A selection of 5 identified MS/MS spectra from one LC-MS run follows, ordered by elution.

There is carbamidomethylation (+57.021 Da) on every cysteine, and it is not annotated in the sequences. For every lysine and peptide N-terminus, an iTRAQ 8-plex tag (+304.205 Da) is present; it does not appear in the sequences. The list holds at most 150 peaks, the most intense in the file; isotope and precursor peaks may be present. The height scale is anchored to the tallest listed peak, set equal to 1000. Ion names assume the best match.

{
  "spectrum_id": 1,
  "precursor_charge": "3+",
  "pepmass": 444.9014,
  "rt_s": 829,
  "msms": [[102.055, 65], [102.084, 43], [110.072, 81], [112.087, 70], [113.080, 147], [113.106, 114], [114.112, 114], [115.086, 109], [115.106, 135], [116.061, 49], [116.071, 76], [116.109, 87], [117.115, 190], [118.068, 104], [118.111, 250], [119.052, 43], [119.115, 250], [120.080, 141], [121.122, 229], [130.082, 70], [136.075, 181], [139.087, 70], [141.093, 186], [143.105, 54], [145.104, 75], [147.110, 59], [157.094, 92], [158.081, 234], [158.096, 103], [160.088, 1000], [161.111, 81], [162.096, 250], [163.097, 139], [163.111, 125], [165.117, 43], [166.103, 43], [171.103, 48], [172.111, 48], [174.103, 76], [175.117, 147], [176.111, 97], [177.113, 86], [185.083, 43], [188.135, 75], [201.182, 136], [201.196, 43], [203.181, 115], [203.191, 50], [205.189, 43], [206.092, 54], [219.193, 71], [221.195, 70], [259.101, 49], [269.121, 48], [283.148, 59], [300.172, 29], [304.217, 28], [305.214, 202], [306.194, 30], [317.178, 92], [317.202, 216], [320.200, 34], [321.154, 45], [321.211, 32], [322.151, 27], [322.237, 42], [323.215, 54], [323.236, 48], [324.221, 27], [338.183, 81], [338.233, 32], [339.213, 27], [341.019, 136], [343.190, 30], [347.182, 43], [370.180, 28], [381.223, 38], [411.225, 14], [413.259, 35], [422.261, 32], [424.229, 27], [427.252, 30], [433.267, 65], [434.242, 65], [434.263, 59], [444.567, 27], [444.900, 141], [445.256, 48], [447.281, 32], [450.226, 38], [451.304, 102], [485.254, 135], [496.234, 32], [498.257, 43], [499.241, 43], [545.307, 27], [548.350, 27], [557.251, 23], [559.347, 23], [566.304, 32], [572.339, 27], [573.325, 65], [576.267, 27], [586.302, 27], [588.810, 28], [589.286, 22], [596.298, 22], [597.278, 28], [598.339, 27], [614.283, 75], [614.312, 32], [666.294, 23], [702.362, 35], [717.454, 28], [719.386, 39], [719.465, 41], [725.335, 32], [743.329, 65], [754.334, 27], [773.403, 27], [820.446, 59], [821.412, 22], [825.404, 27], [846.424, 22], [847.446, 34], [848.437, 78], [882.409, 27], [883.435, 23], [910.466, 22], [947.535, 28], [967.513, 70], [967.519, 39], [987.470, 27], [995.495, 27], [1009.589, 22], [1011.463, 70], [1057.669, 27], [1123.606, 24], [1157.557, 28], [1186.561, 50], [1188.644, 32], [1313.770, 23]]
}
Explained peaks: y_1 +R = 175.117, y_2 +Y = 338.183, y_3 +F = 485.254, y_4 +E = 614.283, y_5 +E = 743.329, y_6²⁺ +R = 450.226, b_1 +E = 434.263, b_3 +RE = 719.386, b_4 +E = 848.437, b_5 +F = 995.495, b_5²⁺ = 498.257, y_2-NH3 = 321.154, y_4-NH3 = 597.278, y_5-H2O = 725.335, y_6-NH3 = 882.409, b_2-H2O = 572.339, b_2-NH3 = 573.325, b_3-NH3 = 702.362, a_4 = 820.446, a_5 = 967.513, precursor³⁺ = 444.900, immonium E = 102.055, immonium R-NH3 = 112.087, immonium Y = 136.075, tag reporter = 113.106, tag reporter = 114.112, tag reporter = 115.106, tag reporter = 116.109, tag reporter = 117.115, tag reporter = 118.111, tag reporter = 119.115, tag reporter = 121.122
Potential peptides:
1) EREEFYR (good, 90%)
Modified residues: only the fixed ones
Bonds covered: 6 of 6
From protein: V-type proton ATPase subunit D (Atp6v1d, P57746)
Protein positions: 195-201
Species: Mus musculus
Precursor neutral mass: 1331.682 Da

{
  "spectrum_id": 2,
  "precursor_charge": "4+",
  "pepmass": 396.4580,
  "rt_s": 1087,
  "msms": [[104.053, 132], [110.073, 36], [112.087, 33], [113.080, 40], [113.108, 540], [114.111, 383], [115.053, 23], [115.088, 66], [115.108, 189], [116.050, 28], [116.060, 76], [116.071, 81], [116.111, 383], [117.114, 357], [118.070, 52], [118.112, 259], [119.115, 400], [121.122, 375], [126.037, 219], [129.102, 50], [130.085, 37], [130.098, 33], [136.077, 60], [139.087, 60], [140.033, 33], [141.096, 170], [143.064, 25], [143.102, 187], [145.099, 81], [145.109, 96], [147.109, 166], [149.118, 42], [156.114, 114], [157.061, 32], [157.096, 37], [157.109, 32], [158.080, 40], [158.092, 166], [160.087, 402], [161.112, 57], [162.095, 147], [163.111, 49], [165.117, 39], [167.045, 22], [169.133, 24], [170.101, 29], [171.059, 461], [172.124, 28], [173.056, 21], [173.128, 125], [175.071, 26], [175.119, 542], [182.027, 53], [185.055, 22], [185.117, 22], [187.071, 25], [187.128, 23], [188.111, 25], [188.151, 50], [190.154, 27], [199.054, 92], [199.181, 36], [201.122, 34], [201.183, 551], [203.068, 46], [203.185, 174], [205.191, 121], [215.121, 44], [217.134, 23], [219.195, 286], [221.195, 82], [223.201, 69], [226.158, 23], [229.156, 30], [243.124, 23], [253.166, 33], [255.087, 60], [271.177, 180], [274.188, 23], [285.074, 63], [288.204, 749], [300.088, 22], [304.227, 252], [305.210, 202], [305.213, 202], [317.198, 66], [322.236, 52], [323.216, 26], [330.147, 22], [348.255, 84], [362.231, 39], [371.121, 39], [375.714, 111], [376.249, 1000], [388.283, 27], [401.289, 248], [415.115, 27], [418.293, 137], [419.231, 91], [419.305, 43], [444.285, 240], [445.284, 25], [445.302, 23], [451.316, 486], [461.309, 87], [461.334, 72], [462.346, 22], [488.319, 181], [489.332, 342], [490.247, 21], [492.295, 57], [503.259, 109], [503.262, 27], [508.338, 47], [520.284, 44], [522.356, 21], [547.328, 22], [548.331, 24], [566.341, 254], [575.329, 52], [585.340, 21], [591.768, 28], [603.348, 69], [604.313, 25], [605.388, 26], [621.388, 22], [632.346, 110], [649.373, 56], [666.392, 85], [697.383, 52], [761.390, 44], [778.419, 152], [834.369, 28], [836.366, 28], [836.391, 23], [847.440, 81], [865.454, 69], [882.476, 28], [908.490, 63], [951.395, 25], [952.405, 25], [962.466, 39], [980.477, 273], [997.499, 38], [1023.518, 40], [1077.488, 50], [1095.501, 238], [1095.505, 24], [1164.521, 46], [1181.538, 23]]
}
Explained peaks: y_1 +R = 175.119, y_2 +L = 288.204, y_3 +I = 401.289, y_4 +S = 488.319, y_5 +D = 603.348, b_1 +R = 461.309, b_3 +MG = 649.373, b_4 +E = 778.419, b_5 +S = 865.454, b_6 +D = 980.477, b_7 +D = 1095.501, b_8²⁺ +S = 591.768, y_1-H2O = 157.109, y_1-NH3 = 158.092, y_2-NH3 = 271.177, y_5-H2O = 585.340, b_2-NH3 = 575.329, b_3-NH3 = 632.346, b_4-NH3 = 761.390, b_5-H2O = 847.440, b_6-H2O = 962.466, b_7-H2O = 1077.488, b_8-H2O = 1164.521, a_3 = 621.388, immonium M = 104.053, immonium R-NH3 = 112.087, cleaved tag = 305.213, tag reporter = 113.108, tag reporter = 114.111, tag reporter = 115.108, tag reporter = 116.111, tag reporter = 117.114, tag reporter = 118.112, tag reporter = 119.115, tag reporter = 121.122
Potential peptides:
1) RMGESDDSILR (firm, 99%)
Modified residues: only the fixed ones
Bonds covered: 9 of 10
Precursor neutral mass: 1581.803 Da

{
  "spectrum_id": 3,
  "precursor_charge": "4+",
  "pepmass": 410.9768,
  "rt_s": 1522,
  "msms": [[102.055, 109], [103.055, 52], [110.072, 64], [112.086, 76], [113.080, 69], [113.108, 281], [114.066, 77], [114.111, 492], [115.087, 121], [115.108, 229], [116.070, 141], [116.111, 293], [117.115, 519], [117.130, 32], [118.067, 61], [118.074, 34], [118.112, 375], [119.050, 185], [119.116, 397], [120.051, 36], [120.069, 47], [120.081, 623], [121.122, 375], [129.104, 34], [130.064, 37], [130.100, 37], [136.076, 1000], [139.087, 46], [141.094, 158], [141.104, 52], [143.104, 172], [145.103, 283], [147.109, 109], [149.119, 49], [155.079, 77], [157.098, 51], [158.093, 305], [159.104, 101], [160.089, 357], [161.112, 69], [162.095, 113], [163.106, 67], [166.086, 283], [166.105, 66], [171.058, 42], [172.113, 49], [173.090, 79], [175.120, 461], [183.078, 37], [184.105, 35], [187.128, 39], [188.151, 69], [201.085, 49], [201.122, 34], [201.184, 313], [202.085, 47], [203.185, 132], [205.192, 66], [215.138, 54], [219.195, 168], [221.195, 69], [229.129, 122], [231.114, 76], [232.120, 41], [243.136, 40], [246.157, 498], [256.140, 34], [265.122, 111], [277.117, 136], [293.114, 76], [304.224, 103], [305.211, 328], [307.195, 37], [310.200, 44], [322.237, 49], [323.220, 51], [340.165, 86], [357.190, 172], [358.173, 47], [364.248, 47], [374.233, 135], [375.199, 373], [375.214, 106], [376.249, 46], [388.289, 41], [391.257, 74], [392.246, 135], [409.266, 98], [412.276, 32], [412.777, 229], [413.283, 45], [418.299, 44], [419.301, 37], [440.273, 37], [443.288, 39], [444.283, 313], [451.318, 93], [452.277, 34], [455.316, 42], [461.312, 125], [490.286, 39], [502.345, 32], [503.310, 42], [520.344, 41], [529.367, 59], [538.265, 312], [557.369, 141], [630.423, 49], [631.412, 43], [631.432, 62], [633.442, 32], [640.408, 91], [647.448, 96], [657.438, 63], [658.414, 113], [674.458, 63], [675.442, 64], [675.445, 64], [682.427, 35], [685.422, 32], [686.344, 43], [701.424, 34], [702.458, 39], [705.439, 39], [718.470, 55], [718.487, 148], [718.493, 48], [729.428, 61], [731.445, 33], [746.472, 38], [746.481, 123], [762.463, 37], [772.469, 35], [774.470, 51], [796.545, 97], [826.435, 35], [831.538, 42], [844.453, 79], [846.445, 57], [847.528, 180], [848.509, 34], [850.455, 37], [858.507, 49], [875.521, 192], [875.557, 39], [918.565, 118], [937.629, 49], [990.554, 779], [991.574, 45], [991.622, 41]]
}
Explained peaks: y_1 +R = 175.120, y_2 +A = 246.157, y_3 +E = 375.199, y_4 +Y = 538.265, b_1 +R = 461.312, b_3 +LT = 675.445, b_4 +A = 746.481, b_5 +E = 875.521, b_6 +D = 990.554, y_1-NH3 = 158.093, y_2-NH3 = 229.129, y_3-H2O = 357.190, y_3-NH3 = 358.173, b_2-NH3 = 557.369, b_3-H2O = 657.438, b_3-NH3 = 658.414, b_5-NH3 = 858.507, a_3 = 647.448, a_4 = 718.487, a_5 = 847.528, immonium E = 102.055, immonium R-NH3 = 112.086, immonium Y = 136.076, cleaved tag = 305.211, tag reporter = 113.108, tag reporter = 114.111, tag reporter = 115.108, tag reporter = 116.111, tag reporter = 117.115, tag reporter = 118.112, tag reporter = 119.116, tag reporter = 121.122
Potential peptides:
1) RLTAEDLYEAR (firm, 99%)
Modified residues: only the fixed ones
Bonds covered: 9 of 10
From protein: Plectin (Plec, Q9QXS1)
Protein positions: 3790-3800
Species: Mus musculus
Precursor neutral mass: 1639.878 Da

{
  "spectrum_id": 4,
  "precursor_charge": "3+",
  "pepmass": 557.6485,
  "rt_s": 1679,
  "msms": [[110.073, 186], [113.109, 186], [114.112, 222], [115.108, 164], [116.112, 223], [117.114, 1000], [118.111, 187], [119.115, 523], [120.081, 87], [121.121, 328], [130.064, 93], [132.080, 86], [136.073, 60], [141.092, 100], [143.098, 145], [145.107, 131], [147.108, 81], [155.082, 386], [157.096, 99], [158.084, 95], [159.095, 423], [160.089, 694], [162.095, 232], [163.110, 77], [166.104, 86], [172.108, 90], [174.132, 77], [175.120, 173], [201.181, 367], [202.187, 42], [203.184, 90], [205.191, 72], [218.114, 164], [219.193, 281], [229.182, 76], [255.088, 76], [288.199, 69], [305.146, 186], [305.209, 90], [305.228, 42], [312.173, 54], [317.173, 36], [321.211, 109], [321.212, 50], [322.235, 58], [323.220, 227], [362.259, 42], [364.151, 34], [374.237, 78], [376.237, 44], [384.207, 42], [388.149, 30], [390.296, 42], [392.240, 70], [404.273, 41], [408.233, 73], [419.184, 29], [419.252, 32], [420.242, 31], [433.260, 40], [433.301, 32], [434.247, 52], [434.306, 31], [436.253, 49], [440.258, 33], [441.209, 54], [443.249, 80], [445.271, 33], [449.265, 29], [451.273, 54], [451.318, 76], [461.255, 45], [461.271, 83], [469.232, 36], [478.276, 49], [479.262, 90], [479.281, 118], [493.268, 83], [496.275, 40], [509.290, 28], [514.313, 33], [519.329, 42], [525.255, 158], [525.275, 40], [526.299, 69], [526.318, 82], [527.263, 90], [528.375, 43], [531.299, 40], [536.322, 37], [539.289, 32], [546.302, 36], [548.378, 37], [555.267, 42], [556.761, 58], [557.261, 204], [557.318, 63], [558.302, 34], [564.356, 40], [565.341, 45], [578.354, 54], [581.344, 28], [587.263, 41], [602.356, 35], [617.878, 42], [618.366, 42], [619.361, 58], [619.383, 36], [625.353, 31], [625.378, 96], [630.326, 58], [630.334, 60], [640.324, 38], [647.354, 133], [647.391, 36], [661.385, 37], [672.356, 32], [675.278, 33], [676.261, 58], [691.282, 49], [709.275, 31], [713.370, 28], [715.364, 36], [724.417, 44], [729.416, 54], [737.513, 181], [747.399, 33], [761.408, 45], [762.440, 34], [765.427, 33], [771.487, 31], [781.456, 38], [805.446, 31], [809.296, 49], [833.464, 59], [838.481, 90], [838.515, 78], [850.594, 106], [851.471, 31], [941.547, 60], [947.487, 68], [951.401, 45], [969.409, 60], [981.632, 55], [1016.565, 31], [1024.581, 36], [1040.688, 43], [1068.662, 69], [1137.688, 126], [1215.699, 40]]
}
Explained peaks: y_1 +R = 175.120, y_2 +H = 312.173, y_4 +TL = 526.318, y_5 +V = 625.378, y_7 +GV = 781.456, y_8 +G = 838.481, y_9 +W = 1024.581, b_1 +S = 392.240, b_2 +S = 479.281, b_4 +PA = 647.354, b_7 +WGG = 947.487, y_3-NH3 = 408.233, y_4-NH3 = 509.290, y_10-H2O²⁺ = 539.289, b_2-H2O = 461.271, a_2 = 451.273, immonium H = 110.073, cleaved tag = 305.209, tag reporter = 113.109, tag reporter = 114.112, tag reporter = 115.108, tag reporter = 116.112, tag reporter = 117.114, tag reporter = 118.111, tag reporter = 119.115, tag reporter = 121.121
Potential peptides:
1) SSPAWGGVVTLHR (good, 90%)
Modified residues: only the fixed ones
Bonds covered: 10 of 12
Precursor neutral mass: 1669.924 Da

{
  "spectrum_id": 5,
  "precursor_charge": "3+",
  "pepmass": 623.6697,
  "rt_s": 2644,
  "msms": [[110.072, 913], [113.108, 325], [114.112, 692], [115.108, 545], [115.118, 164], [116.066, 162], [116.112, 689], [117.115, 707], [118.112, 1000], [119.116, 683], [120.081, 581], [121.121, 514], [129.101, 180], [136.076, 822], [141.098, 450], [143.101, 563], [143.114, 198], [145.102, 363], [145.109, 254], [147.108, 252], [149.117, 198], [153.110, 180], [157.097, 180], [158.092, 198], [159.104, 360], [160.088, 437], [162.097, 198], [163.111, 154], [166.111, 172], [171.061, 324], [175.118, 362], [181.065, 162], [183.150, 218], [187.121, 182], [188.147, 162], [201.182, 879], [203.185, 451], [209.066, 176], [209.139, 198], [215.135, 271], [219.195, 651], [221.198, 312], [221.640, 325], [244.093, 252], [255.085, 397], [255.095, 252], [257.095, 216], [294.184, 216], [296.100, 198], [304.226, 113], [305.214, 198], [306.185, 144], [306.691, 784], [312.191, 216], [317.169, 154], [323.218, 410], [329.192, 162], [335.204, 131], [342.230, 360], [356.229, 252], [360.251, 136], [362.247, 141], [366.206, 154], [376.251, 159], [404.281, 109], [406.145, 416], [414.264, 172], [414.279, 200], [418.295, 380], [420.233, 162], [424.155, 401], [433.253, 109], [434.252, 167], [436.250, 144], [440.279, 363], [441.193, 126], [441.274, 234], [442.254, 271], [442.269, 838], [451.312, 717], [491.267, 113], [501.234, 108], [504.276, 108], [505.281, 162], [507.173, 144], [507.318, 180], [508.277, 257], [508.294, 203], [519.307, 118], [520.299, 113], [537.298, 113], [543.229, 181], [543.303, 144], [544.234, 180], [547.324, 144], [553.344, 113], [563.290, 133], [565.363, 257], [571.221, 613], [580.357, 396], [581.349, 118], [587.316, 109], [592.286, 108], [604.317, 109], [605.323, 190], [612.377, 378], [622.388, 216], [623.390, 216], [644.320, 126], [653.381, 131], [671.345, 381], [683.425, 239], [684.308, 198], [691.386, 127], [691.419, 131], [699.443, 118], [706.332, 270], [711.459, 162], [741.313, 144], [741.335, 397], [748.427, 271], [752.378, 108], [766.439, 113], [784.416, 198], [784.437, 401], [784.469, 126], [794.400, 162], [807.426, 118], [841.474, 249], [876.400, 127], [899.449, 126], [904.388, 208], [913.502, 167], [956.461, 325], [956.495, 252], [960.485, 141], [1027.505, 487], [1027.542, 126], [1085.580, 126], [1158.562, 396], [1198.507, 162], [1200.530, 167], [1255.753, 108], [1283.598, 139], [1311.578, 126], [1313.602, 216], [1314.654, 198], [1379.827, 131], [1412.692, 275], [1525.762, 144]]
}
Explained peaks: y_1 +R = 175.118, y_4 +SVF = 508.294, y_5 +Y = 671.345, y_6 +I = 784.437, y_7 +D = 899.449, y_8 +G = 956.495, y_9 +A = 1027.505, y_10 +M = 1158.562, y_12 +GV = 1314.654, b_1 +H = 442.269, b_1²⁺ = 221.640, b_3 +LG = 612.377, b_3²⁺ = 306.691, b_4 +V = 711.459, b_4²⁺ = 356.229, b_8 = 1085.580, y_1-NH3 = 158.092, y_4-NH3 = 491.267, y_6-H2O = 766.439, a_1 = 414.279, int AGD = 244.093, immonium H = 110.072, immonium Y = 136.076, cleaved tag = 305.214, tag reporter = 113.108, tag reporter = 114.112, tag reporter = 115.108, tag reporter = 115.118, tag reporter = 116.112, tag reporter = 117.115, tag reporter = 118.112, tag reporter = 119.116, tag reporter = 121.121
Potential peptides:
1) HLGVMAGDIYSVFR (firm, 99%)
Modified residues: only the fixed ones
Bonds covered: 11 of 13
From protein: Perilipin-2 (Plin2, P43883)
Protein positions: 343-356
Species: Mus musculus
Precursor neutral mass: 1867.987 Da

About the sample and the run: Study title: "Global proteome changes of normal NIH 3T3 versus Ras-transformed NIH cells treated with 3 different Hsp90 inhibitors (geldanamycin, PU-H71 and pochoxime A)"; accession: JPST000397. Sampled organism(s): Mus musculus. The protease here was trypsin. Source instrument: TripleTOF 5600.